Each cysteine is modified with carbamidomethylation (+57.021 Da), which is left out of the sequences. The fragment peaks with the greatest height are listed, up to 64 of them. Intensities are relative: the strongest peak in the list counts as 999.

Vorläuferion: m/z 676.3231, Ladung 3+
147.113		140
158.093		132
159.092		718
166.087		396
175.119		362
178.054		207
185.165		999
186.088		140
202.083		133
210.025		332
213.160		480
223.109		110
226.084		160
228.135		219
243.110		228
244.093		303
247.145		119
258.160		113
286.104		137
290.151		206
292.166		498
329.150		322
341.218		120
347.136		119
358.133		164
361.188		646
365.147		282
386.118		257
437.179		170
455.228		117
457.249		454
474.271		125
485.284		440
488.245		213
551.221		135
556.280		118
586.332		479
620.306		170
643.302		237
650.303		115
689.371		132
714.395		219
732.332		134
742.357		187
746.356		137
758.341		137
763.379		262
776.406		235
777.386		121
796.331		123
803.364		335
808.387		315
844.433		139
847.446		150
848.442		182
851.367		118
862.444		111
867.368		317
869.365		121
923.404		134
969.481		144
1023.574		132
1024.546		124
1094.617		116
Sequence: VLNSYWVNQDSTYKYF
Confidence: confident
Modified residues: none
Precursor mass error: +0.1 ppm
Share of listed intensity explained: 39%
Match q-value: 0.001
Measured neutral mass: 2025.947 Da
Cleavage: one end was not made by the enzyme
Stretches of unproven order: N3-W6, N8-Q9, S11-T12
Fragment ions: y1 +F 166.087; y2 +Y 329.150; y3 +K 457.249; y4 +Y 620.306; y6 +ST 808.387; y7 +D 923.404; y15(3+) 643.302; b2 +VL 213.160; b6 763.379; b7 +V 862.444; b6-NH3 746.356; b7-H2O 844.433; a2 185.165; NSY-H2O internal 347.136; NQD internal 358.133; NSY internal 365.147; SYW internal 437.179; YKY internal 455.228; TYKY internal 556.280; Imm-W 159.092

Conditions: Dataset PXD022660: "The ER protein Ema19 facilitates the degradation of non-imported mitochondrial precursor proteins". The study covers Chlamydomonas reinhardtii and Saccharomyces cerevisiae. Conditions of this sample: material: cell lysate; medium: full medium with 2% glucose; extract: GFP-Trap co-immunoprecipitation, on-bead tryptic digest. The digestion used trypsin. Mass spectrometer used: Q Exactive HF. These are deconvoluted peaks, so an ion of higher charge, the precursor included, can appear at its 1+ m/z.